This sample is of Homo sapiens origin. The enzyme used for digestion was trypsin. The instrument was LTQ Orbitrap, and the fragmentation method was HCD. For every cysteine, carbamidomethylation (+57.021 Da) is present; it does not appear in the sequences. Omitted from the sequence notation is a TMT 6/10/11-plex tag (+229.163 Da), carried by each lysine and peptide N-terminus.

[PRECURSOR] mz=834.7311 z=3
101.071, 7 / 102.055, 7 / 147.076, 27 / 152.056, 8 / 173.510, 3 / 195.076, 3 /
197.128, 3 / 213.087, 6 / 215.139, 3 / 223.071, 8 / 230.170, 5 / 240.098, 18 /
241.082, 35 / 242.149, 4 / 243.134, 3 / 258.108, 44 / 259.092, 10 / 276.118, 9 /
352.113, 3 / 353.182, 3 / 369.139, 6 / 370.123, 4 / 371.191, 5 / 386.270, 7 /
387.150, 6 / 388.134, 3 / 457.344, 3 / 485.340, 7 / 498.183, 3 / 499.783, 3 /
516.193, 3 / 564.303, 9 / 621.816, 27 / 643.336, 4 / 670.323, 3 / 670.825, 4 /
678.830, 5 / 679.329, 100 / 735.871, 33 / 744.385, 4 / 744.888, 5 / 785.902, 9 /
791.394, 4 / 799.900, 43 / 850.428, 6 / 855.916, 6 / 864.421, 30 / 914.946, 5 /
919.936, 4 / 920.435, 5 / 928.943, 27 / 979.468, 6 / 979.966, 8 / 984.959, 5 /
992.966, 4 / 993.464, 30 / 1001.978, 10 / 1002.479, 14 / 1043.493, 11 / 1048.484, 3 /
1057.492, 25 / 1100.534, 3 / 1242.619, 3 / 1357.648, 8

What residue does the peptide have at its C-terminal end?
Glutamine (Q)

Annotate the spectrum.
147.076: y1
276.118: y2
386.270: b1
485.340: b2
499.783: b8(2+)
564.303: b9(2+)
1242.619: b10
621.816: b10(2+)
1357.648: b11
679.329: b11(2+)
735.871: b12(2+)
799.900: b13(2+)
864.421: b14(2+)
928.943: b15(2+)
993.464: b16(2+)
1057.492: b17(2+)
258.108: y2-18
259.092: y2-17
371.191: y3-18
670.323: b11-18(2+)
791.394: b13-17(2+)
855.916: b14-17(2+)
919.936: b15-18(2+)
920.435: b15-17(2+)
984.959: b16-17(2+)
1048.484: b17-18(2+)
457.344: a2
197.128: internal-VP
215.139: internal-IE-28
242.149: internal-LQ
243.134: internal-IE
369.139: internal-QEE-18
370.123: internal-EEE-18
387.150: internal-QEE
388.134: internal-EEE
516.193: internal-QEEE
101.071: immonium Q
102.055: immonium E
230.170: cleaved tag
670.825: b11-18(2+)+i

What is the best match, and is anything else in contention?
- RVPGQGSSEDDLQEEEQIEQ: 0.99